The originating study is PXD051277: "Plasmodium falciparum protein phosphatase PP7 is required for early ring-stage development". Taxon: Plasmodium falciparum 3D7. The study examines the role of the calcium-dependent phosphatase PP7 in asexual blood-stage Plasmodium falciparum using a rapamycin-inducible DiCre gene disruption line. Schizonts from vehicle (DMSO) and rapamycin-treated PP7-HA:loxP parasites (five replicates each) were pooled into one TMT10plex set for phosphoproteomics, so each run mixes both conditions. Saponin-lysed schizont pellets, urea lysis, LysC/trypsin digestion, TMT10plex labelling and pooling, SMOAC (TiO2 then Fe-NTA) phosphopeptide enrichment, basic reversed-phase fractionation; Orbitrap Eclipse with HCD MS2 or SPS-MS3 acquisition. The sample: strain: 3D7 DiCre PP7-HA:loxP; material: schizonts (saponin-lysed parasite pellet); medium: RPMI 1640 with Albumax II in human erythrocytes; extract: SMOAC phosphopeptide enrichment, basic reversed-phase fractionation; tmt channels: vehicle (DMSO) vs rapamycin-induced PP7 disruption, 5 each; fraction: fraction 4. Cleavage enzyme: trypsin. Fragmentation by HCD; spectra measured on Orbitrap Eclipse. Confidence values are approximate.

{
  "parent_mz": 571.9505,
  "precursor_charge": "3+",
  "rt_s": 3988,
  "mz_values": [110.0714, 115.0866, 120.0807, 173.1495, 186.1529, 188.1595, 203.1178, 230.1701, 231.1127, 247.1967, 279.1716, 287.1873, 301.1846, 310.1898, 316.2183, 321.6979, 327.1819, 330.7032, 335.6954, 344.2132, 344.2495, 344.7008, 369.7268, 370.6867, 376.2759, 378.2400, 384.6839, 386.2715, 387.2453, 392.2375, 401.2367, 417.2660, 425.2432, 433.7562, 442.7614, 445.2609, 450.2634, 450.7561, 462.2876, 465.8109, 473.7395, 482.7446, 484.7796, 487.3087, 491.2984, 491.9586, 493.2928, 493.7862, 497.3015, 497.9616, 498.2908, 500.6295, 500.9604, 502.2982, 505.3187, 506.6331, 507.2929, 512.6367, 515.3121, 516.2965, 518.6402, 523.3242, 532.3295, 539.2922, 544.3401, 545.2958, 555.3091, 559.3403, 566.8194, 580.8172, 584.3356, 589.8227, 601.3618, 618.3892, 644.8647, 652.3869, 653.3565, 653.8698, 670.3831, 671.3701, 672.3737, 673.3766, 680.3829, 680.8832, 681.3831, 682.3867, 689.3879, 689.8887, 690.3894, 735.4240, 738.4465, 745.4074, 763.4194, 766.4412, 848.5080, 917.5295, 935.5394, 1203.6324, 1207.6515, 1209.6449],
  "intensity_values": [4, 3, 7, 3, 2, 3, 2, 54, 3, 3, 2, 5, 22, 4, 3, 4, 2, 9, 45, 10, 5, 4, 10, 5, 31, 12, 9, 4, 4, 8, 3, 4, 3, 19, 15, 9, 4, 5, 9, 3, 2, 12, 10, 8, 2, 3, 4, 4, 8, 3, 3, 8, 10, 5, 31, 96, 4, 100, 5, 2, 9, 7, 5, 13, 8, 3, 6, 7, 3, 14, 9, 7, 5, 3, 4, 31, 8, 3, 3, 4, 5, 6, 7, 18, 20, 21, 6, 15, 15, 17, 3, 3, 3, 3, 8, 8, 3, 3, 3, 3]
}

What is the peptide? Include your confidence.
[TMT6plex]-NTRS[Phospho]LT[Phospho]FEK[TMT6plex]
Confidence in the match: very strong, 99%

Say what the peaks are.
230.1701 intact tag | 335.6954 b4-H3PO4 2+ | 505.3187 y2 | 652.3869 y3 | 376.2759 y1 | 301.1846 b3 2+ | 735.4240 y4-H3PO4 | 539.2922 precursor-H3PO4 3+ | 482.7446 b6-H3PO4 2+ | 344.2132 b1 | 584.3356 b3-NH3 | 445.2609 b2 | 384.6839 b4 2+ | 392.2375 b5-H3PO4 2+ | 487.3087 y2-H2O | 848.5080 y5-H3PO4 | 120.0807 imm. F | 601.3618 b3 | 417.2660 a2 | 316.2183 a1 | 670.3831 b4-H3PO4

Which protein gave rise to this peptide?
HP12 protein homolog, putative (PF3D7_1432800, Q8ILD4), residues 236 to 244.

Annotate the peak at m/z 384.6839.
That's b4 2+ at m/z 384.6839, in other words the first 4 residues (NTRS), charge 2+.

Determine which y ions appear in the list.
y1, y2 and y3.

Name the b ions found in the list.
b1, b2, b3 and b4.